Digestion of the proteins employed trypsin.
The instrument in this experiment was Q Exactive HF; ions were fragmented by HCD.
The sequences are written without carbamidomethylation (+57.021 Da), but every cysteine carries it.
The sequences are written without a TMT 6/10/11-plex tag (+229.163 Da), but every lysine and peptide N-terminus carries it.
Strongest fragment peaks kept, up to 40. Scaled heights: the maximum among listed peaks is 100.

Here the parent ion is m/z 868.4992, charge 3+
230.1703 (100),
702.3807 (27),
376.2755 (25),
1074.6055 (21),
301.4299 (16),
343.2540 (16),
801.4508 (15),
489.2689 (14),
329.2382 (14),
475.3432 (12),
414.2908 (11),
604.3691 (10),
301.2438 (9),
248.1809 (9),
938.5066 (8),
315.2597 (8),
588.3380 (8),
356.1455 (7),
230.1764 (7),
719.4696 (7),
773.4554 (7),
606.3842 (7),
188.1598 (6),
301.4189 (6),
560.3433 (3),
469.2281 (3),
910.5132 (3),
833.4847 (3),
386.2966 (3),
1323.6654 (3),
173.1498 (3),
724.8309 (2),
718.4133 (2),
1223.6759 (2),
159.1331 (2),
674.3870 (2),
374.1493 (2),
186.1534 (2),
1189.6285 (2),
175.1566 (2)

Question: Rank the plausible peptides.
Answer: VCVNVHSFKPEELMVK (prob. 99%)

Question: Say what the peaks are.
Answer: 230.1703: whole tag, 301.2438: a1, 329.2382: b1, 356.1455: internal PEE, 374.1493: internal CVN, 376.2755: y1, 469.2281: internal PEEL, 475.3432: y2, 489.2689: b2, 560.3433: a3, 588.3380: b3, 606.3842: y3, 674.3870: a4, 702.3807: b4, 719.4696: y4, 773.4554: a5, 801.4508: b5, 833.4847: y10++, 910.5132: a6, 938.5066: b6, 1074.6055: y7

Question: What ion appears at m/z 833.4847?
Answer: m/z 833.4847 is labelled y10++, which refers to the last 10 residues (SFKPEELMVK), charge 2+.

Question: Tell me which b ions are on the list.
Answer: b1, b2, b3, b4, b5 and b6.

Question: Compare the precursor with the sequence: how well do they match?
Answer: The computed m/z is 868.4934; the error is therefore +6.7 ppm.